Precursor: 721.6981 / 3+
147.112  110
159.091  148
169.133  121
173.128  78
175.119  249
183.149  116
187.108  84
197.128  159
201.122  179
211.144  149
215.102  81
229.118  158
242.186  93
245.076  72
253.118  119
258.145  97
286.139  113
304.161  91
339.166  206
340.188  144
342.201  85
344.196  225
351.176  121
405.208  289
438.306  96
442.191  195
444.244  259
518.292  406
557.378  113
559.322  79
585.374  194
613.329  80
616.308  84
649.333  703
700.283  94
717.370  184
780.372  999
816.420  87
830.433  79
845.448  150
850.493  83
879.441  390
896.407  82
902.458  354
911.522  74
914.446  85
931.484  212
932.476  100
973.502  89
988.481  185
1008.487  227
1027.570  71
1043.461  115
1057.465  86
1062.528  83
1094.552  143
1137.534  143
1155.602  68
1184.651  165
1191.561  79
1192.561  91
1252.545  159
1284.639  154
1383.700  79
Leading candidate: KLPVFPTQDEEVMMLTER [very strong]
Modifications: none
Calculated monoisotopic mass: 2162.0752 Da
Precursor error: -1.2 ppm
Explained intensity: 55%
From protein: Probable ATP-dependent RNA helicase DDX47 (Ddx47, G3V727)
Labelled peaks: 780.372: y6 | 649.333: y5 | 518.292: y4 | 879.441: y7 | 405.208: y3 | 175.119: y1 | 1008.487: y8 | 344.196: internal PVF | 442.191: internal PTQD | 585.374: b5 | 201.122: internal EV-CO | 197.128: internal PV | 1252.545: y10 | 229.118: internal EV | 1284.639: b11 | 211.144: b4-NH3++ | 1137.534: y9 | 169.133: internal PV-CO | 557.378: a5 | 438.306: b4 | 242.186: b2 | 304.161: y2 | 1383.700: b12 | 245.076: internal DE | 1155.602: b10

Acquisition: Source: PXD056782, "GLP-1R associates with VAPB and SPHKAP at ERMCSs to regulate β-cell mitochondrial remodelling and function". The specimen is from Rattus norvegicus. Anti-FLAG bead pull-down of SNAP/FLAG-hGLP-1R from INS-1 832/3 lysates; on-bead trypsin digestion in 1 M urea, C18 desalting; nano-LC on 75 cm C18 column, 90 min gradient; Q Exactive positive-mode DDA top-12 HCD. Protein cleavage by trypsin. Fragmentation by HCD; spectra measured on Q Exactive.